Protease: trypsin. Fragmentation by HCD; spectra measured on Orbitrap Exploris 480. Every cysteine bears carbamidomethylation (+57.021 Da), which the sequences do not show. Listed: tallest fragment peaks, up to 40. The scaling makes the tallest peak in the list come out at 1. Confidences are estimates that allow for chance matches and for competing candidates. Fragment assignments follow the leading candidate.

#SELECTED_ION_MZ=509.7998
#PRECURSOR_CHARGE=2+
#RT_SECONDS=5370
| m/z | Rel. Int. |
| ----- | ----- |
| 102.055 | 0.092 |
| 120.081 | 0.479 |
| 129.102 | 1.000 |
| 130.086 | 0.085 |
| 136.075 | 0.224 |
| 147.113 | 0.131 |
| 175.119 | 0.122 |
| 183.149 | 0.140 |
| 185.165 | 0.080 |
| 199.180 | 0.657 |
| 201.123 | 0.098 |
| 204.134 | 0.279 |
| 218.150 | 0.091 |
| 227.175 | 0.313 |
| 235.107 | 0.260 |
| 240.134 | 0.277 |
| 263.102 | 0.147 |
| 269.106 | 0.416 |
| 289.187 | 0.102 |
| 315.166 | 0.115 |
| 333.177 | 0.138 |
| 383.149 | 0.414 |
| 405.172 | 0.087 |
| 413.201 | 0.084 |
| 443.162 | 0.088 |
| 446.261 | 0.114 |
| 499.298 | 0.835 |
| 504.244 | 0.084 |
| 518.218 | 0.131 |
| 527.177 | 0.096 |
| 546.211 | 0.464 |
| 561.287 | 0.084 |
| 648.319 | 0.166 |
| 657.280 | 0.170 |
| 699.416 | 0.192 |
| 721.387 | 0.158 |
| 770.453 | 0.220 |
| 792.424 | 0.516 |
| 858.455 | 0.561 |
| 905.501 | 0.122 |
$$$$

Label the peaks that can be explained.
120.081 [imm. F] | 199.180 [a2] | 201.123 [y2-NH3] | 218.150 [y2] | 227.175 [b2] | 289.187 [y3] | 721.387 [y7] | 792.424 [y8] | 905.501 [y9]

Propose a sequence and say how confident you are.
* LLAFDAVAKA: 99%
Likely interfering peptide: MHNYLDFEKPISDLEGK, 4+, precursor 509.75. Ions: 147.113 [y1] | 204.134 [y2] | 269.106 [b2] | 333.177 [y3] | 383.149 [b3] | 446.261 [y4] | 546.211 [b4] | 561.287 [y5] | 648.319 [y6] | 858.455 [y8]